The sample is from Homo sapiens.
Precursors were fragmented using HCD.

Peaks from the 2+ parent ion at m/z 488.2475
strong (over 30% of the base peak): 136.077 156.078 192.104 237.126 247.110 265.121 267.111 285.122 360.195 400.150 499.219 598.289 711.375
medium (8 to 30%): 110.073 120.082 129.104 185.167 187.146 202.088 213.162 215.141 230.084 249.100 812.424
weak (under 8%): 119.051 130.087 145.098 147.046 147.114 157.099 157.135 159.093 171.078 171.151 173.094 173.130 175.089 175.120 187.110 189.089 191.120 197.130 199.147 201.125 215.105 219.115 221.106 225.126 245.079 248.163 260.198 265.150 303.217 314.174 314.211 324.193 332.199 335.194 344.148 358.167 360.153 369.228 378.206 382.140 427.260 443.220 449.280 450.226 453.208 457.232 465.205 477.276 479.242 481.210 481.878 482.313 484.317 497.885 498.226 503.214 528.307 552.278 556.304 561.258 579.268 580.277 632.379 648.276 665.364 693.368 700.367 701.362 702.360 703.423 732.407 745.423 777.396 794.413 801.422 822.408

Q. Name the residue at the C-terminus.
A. Histidine (H)

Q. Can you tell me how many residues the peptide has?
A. It contains 8 residues.

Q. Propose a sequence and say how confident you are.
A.
  YTLVVDEH (firm)

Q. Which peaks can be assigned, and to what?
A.
y(1)+	156.078
y(2)+	285.122
y(3)+	400.150
y(4)+	499.219
y(5)+	598.289
y(6)+	711.375
y(7)+	812.424
b(2)+	265.121
b(3)+	378.206
b(4)+	477.276
y(2)-H2O+	267.111
y(3)-H2O+	382.140
y(4)-H2O+	481.210
y(5)-H2O+	580.277
y(6)-H2O+	693.368
y(7)-H2O+	794.413
b(2)-H2O+	247.110
b(3)-H2O+	360.195
a(2)+	237.126
a(4)+	449.280
parent-H2O++	479.242
internal VV-CO	171.151
internal LV-CO	185.167
internal VD-CO	187.110
internal TL-CO	187.146
internal TL-H2O	197.130
internal VV	199.147
internal LV	213.162
internal VD	215.105
internal TL	215.141
internal DE	245.079
internal VVD	314.174
internal TLV	314.211
internal VDE	344.148
internal LVVD	427.260
internal VVDE	443.220
H immonium	110.073
Y immonium	136.077

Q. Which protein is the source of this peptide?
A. C-Jun-amino-terminal kinase-interacting protein 1 (MAPK8IP1, Q9UQF2), residues 381 to 388; number of other genes with the same peptide: 1.